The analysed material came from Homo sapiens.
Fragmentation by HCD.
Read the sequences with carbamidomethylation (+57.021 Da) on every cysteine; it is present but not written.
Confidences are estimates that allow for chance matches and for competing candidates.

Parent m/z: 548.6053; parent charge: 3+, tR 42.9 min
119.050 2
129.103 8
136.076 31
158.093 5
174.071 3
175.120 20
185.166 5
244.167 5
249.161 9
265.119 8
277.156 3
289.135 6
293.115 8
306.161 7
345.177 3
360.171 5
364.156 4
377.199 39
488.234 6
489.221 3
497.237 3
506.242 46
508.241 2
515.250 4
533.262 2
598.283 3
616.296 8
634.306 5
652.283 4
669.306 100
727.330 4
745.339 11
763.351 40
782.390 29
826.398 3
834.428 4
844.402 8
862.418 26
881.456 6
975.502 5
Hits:
  KTDSTTEVIYEAMR - 0.99
PTMs: none; Mass error: +4.2 ppm; Matched intensity: 91%; Protein match: DCC-interacting protein 13-beta (APPL2, Q8NEU8); Measured neutral mass: 1642.794 Da
Fragment matches: [(136.08, "immonium Y"), (158.09, "y(1)-17"), (175.12, "y(1)"), (249.16, "internal IY-28"), (265.12, "internal YE-28"), (277.16, "internal IY"), (289.14, "y(2)-17"), (293.12, "internal YE"), (306.16, "y(2)"), (345.18, "b(3)"), (360.17, "y(3)-17"), (377.20, "y(3)"), (488.23, "y(4)-18"), (497.24, "y(8)-17^2+"), (506.24, "y(4)"), (515.25, "b(5)-18"), (533.26, "b(5)"), (616.30, "b(6)-18"), (634.31, "b(6)"), (652.28, "y(5)-17"), (669.31, "y(5)"), (745.34, "b(7)-18"), (763.35, "b(7)"), (782.39, "y(6)"), (834.43, "a(8)"), (844.40, "b(8)-18"), (862.42, "b(8)"), (881.46, "y(7)"), (975.50, "b(9)")]